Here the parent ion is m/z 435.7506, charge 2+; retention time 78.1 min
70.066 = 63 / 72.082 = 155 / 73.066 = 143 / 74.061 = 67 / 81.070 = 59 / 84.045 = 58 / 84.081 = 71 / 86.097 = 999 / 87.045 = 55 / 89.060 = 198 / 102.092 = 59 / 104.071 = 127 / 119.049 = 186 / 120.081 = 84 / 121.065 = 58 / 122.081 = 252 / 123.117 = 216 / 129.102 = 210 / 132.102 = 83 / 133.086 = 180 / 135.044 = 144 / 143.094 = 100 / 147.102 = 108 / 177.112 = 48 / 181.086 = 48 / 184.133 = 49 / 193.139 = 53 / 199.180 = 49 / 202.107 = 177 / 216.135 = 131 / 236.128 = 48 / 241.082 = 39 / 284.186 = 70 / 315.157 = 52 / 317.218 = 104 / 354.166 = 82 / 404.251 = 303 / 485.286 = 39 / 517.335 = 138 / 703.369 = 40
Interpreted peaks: y1 +L (132.10), y3 +KG (317.22), y4 +S (404.25), y5 +L (517.34), b2 +(pyro)-QE (241.08), b3 +L (354.17), a1 (84.05), imm. K-NH3 (84.08), imm. L/I (86.10)
Suggested sequence: (pyro)-QELLSKGL
Reliability: 0.90
Alternative assignments: (pyro)-QEIISKGL (confidence 0.10)
The sequence fits with Ile and with Leu.
Formula: C39H67N9O13; Calculated mass: 869.4858 Da; Precursor mass error: +0.9 ppm; Matched intensity: 36%; Bond coverage: 5 of 7; Observed mass: 869.487 Da

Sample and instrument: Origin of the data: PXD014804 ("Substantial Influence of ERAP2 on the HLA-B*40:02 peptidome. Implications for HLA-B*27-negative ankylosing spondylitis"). Sample species: Homo sapiens. The sample: strain: HMy2.C1R transfected with HLA-B*40:02; material: B lymphoblastoid cells; extract: HLA class I-bound peptides (W6/32 immunoaffinity, acid elution). Digestion enzyme: none used. Measured on Q Exactive (HCD).